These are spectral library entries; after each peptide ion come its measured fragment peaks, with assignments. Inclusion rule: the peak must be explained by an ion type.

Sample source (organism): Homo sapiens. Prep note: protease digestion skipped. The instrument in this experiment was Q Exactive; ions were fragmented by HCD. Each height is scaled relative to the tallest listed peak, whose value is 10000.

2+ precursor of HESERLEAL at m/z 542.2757
ion 84.045: 366 immonium E-H2O
ion 86.097: 2168 immonium L/I
ion 102.055: 381 immonium E
ion 110.072: 10000 immonium H
ion 132.102: 906 y1
ion 201.087: 361 internal EA
ion 203.139: 611 y2
ion 217.083: 296 internal ES
ion 239.114: 1615 a2
ion 249.098: 1065 b2-H2O
ion 267.109: 3839 b2
ion 441.209: 1526 b7++
ion 476.727: 1475 b8++
ion 533.271: 2038 precursor-H2O++
ion 817.443: 4483 y7
ion 881.411: 401 b7
ion 928.477: 405 y8-H2O
ion 946.486: 3772 y8
Estimated confidence: confident, 99%

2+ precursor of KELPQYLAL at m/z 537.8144
ion 84.045: 540 immonium E-H2O
ion 84.081: 1123 immonium K-NH3
ion 86.097: 10000 immonium L/I
ion 101.071: 341 immonium Q
ion 102.055: 661 immonium E
ion 132.102: 4321 y1
ion 136.076: 2440 immonium Y
ion 183.149: 309 internal LP-CO
ion 185.129: 529 y2-H2O
ion 203.139: 2405 y2
ion 211.144: 385 internal LP
ion 215.139: 462 internal EL-CO
ion 226.118: 666 internal PQ
ion 240.134: 326 b2-H2O
ion 243.133: 810 internal EL
ion 277.155: 256 internal YL
ion 298.674: 432 b5++
ion 353.218: 311 b3-H2O
ion 371.229: 1017 b3
ion 380.205: 555 b6++
ion 389.182: 736 internal PQY
ion 472.263: 289 b8++
ion 502.266: 719 internal LPQY
ion 573.304: 380 internal PQYLA
ion 596.340: 1821 b5
ion 704.398: 292 y6
ion 759.403: 2803 b6
ion 872.487: 1445 b7
ion 943.524: 833 b8
Estimated confidence: confident, 99%